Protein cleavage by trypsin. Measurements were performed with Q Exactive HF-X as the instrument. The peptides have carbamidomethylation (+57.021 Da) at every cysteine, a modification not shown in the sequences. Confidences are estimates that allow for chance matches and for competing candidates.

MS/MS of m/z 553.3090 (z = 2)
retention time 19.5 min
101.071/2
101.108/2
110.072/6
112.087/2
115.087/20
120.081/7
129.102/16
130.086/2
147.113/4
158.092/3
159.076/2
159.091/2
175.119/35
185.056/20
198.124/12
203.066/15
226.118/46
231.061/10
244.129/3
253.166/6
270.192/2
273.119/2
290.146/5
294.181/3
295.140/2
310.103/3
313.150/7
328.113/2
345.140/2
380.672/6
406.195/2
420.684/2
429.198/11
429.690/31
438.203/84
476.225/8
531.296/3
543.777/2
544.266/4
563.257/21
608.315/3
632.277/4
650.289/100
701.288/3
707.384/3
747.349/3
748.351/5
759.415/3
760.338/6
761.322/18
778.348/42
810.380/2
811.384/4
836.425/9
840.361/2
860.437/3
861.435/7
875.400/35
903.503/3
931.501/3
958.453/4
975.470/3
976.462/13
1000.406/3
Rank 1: LREVFNTAR, probability 90%
Mods: none
Chemical formula: C48H80N16O14
Theoretical neutral mass: 1104.6040 Da
Precursor mass error: -0.5 ppm
Explained intensity: 11%
Backbone bonds with an ion: 5 of 8
Observed mass: 1104.603 Da
Matched peaks:
- y1, 175.119
- y7, 836.425
- imm F, 120.081
- b2-NH3, 253.166
- a8, 903.503
- y5, 608.315
- y1-NH3, 158.092
- b8, 931.501
- y6, 707.384
- b6, 759.415
- b2, 270.192
- imm R-NH3, 112.087